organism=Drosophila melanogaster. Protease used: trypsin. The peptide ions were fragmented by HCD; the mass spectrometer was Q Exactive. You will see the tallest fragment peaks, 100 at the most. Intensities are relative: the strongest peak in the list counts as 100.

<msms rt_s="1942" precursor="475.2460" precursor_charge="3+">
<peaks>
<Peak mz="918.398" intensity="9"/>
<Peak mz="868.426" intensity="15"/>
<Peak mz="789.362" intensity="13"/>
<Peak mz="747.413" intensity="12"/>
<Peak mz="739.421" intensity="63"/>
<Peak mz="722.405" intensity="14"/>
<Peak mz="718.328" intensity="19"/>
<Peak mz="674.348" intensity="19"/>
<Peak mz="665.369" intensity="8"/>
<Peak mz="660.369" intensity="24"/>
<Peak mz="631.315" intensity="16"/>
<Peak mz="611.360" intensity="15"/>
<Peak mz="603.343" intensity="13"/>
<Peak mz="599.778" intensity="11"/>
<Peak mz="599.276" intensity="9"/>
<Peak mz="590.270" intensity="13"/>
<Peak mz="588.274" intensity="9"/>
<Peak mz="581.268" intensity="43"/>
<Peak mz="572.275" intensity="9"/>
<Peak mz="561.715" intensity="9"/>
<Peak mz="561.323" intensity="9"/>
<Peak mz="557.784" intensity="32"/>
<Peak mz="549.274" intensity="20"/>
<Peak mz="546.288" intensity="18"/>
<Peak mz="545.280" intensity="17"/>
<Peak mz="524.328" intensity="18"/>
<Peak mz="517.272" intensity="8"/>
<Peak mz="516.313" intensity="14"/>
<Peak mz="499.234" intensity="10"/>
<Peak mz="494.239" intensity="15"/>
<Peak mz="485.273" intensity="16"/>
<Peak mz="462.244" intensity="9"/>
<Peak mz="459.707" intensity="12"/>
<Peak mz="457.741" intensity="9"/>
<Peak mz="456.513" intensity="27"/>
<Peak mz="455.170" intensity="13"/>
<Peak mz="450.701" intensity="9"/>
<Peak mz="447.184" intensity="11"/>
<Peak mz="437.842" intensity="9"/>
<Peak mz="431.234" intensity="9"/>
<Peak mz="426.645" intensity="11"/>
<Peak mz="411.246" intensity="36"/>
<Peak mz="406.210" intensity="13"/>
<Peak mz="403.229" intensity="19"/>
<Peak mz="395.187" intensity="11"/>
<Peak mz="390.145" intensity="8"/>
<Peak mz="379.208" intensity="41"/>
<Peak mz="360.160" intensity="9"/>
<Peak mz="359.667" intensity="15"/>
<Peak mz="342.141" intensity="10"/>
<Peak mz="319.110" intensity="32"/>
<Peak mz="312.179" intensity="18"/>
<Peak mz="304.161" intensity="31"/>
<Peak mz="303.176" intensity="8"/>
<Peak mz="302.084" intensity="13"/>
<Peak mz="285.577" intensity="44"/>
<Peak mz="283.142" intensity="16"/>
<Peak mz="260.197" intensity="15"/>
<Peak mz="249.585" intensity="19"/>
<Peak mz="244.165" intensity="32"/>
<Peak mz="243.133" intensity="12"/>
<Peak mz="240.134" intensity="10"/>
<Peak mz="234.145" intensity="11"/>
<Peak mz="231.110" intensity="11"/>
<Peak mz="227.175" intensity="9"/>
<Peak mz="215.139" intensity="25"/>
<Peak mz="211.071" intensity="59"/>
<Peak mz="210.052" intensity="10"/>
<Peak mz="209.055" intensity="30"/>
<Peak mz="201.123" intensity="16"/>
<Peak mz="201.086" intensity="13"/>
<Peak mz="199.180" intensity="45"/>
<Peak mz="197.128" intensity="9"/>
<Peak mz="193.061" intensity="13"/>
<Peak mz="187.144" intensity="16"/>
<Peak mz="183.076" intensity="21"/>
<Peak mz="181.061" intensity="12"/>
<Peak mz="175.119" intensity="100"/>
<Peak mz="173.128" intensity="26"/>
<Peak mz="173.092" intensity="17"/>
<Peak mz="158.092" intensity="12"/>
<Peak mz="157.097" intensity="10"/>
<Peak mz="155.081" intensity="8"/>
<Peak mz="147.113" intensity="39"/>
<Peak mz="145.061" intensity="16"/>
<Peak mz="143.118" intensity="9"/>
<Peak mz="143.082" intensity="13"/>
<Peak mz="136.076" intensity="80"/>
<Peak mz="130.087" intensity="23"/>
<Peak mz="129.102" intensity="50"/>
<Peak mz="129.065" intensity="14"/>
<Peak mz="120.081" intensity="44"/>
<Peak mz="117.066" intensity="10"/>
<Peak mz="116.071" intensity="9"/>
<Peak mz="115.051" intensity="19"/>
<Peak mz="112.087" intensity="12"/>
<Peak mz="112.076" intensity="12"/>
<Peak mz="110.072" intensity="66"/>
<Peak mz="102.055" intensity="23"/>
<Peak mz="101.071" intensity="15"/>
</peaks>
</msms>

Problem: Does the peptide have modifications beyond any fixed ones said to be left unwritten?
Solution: No, nothing to report.

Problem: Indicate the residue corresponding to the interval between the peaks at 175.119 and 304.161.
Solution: Observed 129.042, residue mass 129.043, matched to glutamate (E).

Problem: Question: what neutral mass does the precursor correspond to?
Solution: From (m/z − 1.00728) × 3 we get 1422.716 Da.

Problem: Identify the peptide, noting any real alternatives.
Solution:
* IIEAEGHQLEER	high

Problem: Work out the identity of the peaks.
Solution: 175.119 = y1 | 110.072 = immonium H | 199.180 = a2 | 304.161 = y2 | 102.055 = immonium E | 674.348 = y5 | 546.288 = y4 | 868.426 = y7 | 101.071 = immonium Q | 590.270 = y10-H2O++ | 406.210 = y6++ | 112.087 = immonium R-NH3 | 158.092 = y1-NH3 | 599.778 = y10++ 13C | 499.234 = y8++ | 599.276 = y10++ | 227.175 = b2

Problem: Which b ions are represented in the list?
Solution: b2.